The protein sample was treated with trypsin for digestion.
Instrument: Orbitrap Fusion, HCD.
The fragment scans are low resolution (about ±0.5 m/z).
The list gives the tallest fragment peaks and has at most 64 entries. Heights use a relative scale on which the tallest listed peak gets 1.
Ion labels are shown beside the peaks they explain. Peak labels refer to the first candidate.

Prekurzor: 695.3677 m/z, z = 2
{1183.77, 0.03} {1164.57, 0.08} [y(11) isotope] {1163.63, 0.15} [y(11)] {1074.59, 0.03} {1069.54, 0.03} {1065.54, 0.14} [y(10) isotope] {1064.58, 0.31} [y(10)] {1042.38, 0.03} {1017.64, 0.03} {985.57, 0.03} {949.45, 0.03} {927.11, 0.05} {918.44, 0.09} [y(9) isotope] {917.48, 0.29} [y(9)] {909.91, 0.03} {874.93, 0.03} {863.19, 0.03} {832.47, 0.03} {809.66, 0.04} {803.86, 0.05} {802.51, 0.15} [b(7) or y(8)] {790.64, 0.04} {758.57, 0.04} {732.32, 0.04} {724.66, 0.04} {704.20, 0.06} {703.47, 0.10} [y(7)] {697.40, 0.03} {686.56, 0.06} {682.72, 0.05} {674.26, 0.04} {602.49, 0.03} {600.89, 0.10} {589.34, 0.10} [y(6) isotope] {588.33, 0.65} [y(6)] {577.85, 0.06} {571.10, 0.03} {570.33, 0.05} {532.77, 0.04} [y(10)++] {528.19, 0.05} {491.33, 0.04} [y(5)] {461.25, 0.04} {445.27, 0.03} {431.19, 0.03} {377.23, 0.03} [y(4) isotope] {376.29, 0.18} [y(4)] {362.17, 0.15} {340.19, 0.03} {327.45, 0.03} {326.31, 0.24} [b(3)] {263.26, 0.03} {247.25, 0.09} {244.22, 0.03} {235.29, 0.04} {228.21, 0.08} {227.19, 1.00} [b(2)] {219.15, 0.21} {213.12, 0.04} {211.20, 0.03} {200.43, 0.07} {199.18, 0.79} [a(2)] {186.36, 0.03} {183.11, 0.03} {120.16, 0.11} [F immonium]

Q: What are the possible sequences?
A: LIVFDVDPDTGAK
P(correct): 0.99